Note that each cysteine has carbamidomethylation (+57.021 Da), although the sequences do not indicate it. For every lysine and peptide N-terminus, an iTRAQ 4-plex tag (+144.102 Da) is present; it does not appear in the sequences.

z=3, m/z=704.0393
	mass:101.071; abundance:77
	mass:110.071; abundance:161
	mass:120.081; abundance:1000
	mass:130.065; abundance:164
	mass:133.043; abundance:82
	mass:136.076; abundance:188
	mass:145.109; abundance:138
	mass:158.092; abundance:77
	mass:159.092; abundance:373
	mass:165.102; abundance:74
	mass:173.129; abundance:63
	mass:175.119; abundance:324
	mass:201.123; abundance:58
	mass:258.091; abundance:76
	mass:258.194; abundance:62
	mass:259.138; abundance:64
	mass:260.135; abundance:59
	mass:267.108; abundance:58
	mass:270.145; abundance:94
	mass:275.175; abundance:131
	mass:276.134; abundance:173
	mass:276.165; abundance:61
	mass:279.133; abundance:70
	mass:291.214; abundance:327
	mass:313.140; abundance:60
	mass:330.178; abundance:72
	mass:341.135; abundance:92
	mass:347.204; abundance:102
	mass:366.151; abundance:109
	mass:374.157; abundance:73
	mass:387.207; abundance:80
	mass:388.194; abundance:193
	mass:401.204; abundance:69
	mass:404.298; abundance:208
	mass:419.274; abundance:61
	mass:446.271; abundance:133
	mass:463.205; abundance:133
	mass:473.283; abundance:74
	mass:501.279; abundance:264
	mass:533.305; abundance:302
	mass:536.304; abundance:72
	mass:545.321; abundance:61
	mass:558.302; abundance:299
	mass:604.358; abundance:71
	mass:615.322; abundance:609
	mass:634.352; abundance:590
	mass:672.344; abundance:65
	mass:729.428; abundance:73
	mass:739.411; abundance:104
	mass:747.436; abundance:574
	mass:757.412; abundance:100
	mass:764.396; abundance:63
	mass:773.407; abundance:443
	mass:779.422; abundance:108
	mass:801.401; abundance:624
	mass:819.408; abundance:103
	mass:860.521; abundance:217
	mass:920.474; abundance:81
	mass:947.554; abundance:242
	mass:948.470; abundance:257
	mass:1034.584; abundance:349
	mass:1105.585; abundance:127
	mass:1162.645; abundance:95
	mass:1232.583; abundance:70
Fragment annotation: 175.119 y1, 276.165 y2, 347.204 y3, 446.271 y4, 533.305 y5, 634.352 y6, 747.436 y7, 860.521 y8, 947.554 y9, 1034.584 y10, 1162.645 y11, 260.135 b1, 388.194 b2, 501.279 b3, 558.302 b4, 615.322 b5, 801.401 b6, 948.470 b7, 158.092 y1-17, 259.138 y2-17, 330.178 y3-17, 165.102 y3-18(2+), 729.428 y7-18, 1232.583 b10-18, 473.283 a3, 773.407 a6, 920.474 a7, 173.129 int(SL-28), 201.123 int(SL), 276.134 int(FQ), 101.071 imm(Q), 120.081 imm(F), 159.092 imm(W), 145.109 intact tag
Sequence: DQLGGWFQSSLLTSVATR
Estimated confidence: very strong
Mods: only the fixed ones; Molecular formula: C91[13C]3H148N25[15N]O29; Precursor error: -0.7 ppm; Matched intensity: 72%; Cleavages seen: 17 of 17; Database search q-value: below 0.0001; Protein match: Isoleucine--tRNA ligase, mitochondrial (Iars2, Q8BIJ6); Position in protein: 626-643; Taxon: Mus musculus; Observed mass: 2109.096 Da

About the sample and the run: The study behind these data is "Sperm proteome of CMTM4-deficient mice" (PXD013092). Sample from Mus musculus. Sample conditions: material: sperm; itraq mix: Cmtm4 knockout and wild type. For digestion, trypsin was used. Spectra from Q Exactive.